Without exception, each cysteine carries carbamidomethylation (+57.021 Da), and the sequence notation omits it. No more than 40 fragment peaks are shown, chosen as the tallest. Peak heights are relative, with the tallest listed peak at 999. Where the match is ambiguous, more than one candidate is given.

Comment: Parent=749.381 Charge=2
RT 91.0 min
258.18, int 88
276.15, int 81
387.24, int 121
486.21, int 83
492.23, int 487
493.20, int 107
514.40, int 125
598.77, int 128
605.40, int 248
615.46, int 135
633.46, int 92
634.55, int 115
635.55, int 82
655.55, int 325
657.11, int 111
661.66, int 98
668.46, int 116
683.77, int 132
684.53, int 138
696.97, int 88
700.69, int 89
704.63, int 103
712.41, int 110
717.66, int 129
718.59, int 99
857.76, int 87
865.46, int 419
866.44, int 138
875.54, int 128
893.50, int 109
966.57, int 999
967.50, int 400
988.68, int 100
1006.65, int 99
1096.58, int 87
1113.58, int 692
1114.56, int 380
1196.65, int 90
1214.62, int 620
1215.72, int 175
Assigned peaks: 276.15 y2 +EK | 492.23 y4 +SE | 605.40 y5 +L | 865.46 y7 +EM | 966.57 y8 +T | 1113.58 y9 +F | 1214.62 y10 +T | 633.46 b6 | 893.50 b8 +EM | 1006.65 b9 +L | 258.18 y2-H2O | 387.24 y3-H2O | 1096.58 y9-NH3 | 1196.65 y10-H2O | 655.55 y11-H2O(2+) | 514.40 b5-H2O | 615.46 b6-H2O | 875.54 b8-H2O | 493.20 y4 isotope | 866.44 y7 isotope | 967.50 y8 isotope | 1114.56 y9 isotope | 1215.72 y10 isotope
Leading candidate: LGLTFTEMLSEEK 0.99
Theoretical neutral mass: 1496.7432 Da
Explained intensity: 77%
Bond coverage: 7 of 12
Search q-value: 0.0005
Source protein: 5-dehydro-2-deoxygluconokinase (iolC, Q601P9)
Order not shown by the fragments: L1-L3, E7-M8, S10-E11, E12-K13

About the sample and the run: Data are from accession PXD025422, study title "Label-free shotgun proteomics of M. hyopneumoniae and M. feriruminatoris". Organisms in this study: Mesomycoplasma hyopneumoniae 232 and Mycoplasma feriruminatoris. The peptides result from digestion with trypsin. Tandem mass spectra were obtained on LTQ Orbitrap Velos by means of CID fragmentation. The fragment scans are low resolution (about ±0.5 m/z).